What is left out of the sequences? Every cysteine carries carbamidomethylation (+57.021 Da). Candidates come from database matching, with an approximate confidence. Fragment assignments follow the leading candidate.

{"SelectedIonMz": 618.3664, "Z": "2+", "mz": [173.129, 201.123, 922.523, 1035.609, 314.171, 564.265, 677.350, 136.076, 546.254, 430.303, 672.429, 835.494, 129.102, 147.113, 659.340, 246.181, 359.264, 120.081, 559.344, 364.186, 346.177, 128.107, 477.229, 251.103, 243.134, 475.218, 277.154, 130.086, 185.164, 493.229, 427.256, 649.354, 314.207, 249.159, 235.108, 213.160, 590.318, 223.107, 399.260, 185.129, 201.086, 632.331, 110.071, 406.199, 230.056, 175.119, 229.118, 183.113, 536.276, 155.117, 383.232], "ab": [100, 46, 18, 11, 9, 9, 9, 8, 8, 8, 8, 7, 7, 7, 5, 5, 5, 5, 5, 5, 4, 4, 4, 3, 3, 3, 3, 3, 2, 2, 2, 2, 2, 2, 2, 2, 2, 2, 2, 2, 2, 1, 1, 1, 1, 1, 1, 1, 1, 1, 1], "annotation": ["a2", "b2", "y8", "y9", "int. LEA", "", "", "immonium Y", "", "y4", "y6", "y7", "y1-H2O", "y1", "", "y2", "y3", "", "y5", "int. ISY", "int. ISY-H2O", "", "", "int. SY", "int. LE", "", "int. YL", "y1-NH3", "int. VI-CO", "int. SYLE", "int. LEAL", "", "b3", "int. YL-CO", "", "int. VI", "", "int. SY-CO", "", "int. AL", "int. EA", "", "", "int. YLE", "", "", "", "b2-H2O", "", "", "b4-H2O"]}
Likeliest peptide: TVISYLEALVK (very high)
Formula: C58H98N12O17 | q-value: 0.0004 | Neutral mass: 1234.718 Da | Order not shown by the fragments: T1-V2

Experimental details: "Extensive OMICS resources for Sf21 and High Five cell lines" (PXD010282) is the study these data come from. Species listed for the study: Spodoptera frugiperda and Trichoplusia ni. Sample conditions: strain: Sf21; material: cells; extract: tryptic peptides, high pH reversed-phase prefractionated; method: MaxQuant Andromeda peak list, HCD FTMS. Digestion of the proteins employed trypsin. The software merged each recognised isotope cluster into one peak at charge 1.